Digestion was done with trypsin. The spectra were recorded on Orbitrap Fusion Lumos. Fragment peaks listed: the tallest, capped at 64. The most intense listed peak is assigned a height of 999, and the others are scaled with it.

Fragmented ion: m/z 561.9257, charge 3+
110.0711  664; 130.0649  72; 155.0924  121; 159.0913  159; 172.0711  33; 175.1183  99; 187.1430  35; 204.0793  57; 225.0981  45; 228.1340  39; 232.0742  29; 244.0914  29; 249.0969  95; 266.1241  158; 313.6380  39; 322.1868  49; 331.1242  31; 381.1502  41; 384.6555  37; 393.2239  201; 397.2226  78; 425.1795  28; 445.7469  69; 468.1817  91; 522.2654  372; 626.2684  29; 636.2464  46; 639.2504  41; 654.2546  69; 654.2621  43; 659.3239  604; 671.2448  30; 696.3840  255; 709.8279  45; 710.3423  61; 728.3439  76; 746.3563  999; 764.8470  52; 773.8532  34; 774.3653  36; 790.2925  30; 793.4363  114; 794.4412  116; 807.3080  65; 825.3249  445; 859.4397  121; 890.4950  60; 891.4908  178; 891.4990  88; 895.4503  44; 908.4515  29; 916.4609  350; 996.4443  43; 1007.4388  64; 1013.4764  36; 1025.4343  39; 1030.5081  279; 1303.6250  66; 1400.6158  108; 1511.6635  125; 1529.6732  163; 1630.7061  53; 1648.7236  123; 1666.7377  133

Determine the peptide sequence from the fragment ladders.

Precursor m/z 561.9257 at 3+ works out to 1682.755 Da neutral mass.

The y series goes from the C-terminus, and its starting value is water plus a proton (19.018):
y1 175.1183: +156.1005 = R
y2 322.1868: +147.0685 = F
y3 393.2239: +71.0371 = A
y4 522.2654: +129.0415 = E
y5 659.3239: +137.0585 = H
y6 746.3563: +87.0324 = S
y7 859.4397: +113.0834 = L/I
y8 916.4609: +57.0212 = G
y9 1030.5081: +114.0472 = N
y11 1303.6250: +273.1169 = a gap consistent with C(+57.02) + L/I, or S + W
MH+ minus the last y ion: 380.14 = a gap, not read here

b series | from N-terminus | start H+ (1.007):
b2 266.1241: +265.1168 = a gap consistent with H + Q
b3 381.1502: +115.0261 = D
b4 468.1817: +87.0315 = S
b5 654.2621: +186.0804 = W
b7 825.3249: +171.0628 = a gap consistent with G + N
b9 1025.4343: +200.1094 = a gap consistent with L/I + S, or T + V

Result: <265.1168>DSWNGLSHEAFR, incomplete where a mass is shown. Any L could be I.

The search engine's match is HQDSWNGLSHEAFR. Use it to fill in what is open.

265.1168: HQ, 265.117 by calculation
Calculated mass 1682.755 Da; observed 1682.755 Da.

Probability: 0.99
Matched peaks: {"y1": 175.1183, "y2": 322.1868, "y3": 393.2239, "y4": 522.2654, "y5": 659.3239, "y6": 746.3563, "y7": 859.4397, "y8": 916.4609, "y9": 1030.5081, "y11": 1303.6250, "y12^2": 709.8279, "y13^2": 773.8532, "b2": 266.1241, "b3": 381.1502, "b4": 468.1817, "b5": 654.2621, "b6^2": 384.6555, "b7": 825.3249, "b9": 1025.4343, "y6-H2O": 728.3439, "y9-NH3": 1013.4764, "y13-NH3": 1529.6732, "y13-H2O^2": 764.8470, "b2-NH3": 249.0969, "b5-H2O": 636.2464, "b7-H2O": 807.3080, "b9-H2O": 1007.4388, "a5": 626.2684, "internal NG": 172.0711, "internal SH": 225.0981, "internal QD": 244.0914, "internal QDS": 331.1242, "internal SHEA": 425.1795, "H immonium": 110.0711, "W immonium": 159.0913}